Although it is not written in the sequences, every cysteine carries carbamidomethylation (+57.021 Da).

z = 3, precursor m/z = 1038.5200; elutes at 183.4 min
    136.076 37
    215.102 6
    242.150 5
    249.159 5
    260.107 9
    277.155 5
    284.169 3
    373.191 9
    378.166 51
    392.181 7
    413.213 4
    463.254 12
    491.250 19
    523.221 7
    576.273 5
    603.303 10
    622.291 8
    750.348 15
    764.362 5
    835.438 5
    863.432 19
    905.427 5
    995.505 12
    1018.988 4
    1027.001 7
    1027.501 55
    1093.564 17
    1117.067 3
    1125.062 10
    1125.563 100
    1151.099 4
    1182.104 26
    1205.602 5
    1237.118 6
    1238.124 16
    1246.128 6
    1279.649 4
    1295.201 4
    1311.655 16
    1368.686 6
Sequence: VDYLMQLPVAM(+15.99)EAATNKDELIAYELTR
Est. probability: 90%
Competing matches: -
Calculated monoisotopic mass: 3112.5461 Da
Precursor error: -2.5 ppm
Backbone bonds with an ion: 6 of 26
Protein match: Ubiquitin carboxyl-terminal hydrolase 13 (USP13, Q92995)
Residues: 495-521
Organism: Homo sapiens
Residues whose order the peaks leave open: V1-D2, P8-R27
Fragment assignments:
- 215.102: b2
- 378.166: b3
- 491.250: b4
- 622.291: b5
- 750.348: b6
- 863.432: b7
- 1205.602: y10-NH3
- 603.303: y10-NH3(2+)
- 1117.067: y20-H2O(2+)
- 1238.124: y22-NH3(2+)
- 463.254: a4
- 835.438: a7
- 373.191: internal LMQ
- 392.181: internal DYL
- 523.221: internal DYLM
- 136.076: Y immonium

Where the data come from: Species of origin: Homo sapiens. Experimental condition: material: cells; strain: 143B.TK- and its rho0 derivative (mixed); method: SILAC labelling, Q Exactive; silac mix: rho0 cells versus parental 143B.TK- cells. Cleavage enzyme: trypsin. These are HCD spectra.